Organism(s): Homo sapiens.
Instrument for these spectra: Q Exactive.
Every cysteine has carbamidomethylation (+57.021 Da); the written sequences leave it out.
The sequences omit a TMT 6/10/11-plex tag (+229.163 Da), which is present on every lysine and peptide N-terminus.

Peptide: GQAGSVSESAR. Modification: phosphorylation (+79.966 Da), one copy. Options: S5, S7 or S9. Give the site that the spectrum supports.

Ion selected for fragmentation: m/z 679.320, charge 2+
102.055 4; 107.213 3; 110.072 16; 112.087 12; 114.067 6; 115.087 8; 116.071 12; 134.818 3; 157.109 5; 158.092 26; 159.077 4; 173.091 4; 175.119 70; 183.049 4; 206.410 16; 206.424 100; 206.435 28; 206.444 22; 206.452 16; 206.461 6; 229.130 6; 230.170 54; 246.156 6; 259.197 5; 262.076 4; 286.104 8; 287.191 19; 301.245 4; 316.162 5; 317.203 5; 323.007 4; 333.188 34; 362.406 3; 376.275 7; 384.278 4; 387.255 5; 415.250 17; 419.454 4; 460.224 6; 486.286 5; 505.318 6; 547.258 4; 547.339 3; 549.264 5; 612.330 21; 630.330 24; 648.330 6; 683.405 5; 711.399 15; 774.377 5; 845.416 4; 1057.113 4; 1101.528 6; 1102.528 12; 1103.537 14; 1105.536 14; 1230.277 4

Modification at S5 explains y5 at 549.264 and y6 at 648.330; modification at S7 does not. y3 at 333.188, y5 at 549.264 and y6 at 648.330 will fit S5 but will not fit S9. GQAGS[+79.9663]VSESAR, with S5 as the site.

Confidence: firm
Peak annotations:
102.055  immonium E
112.087  immonium R-NH3
157.109  y1-H2O
158.092  y1-NH3
175.119  y1
229.130  y2-NH3
230.170  tag ion
246.156  y2
259.197  a1
287.191  b1
316.162  y3-NH3
333.188  y3
387.255  a2
415.250  b2
486.286  b3
549.264  y5
612.330  b5-H3PO4
630.330  precursor-H3PO4^2
648.330  y6
711.399  b6-H3PO4
774.377  y8-H3PO4
845.416  y9-H3PO4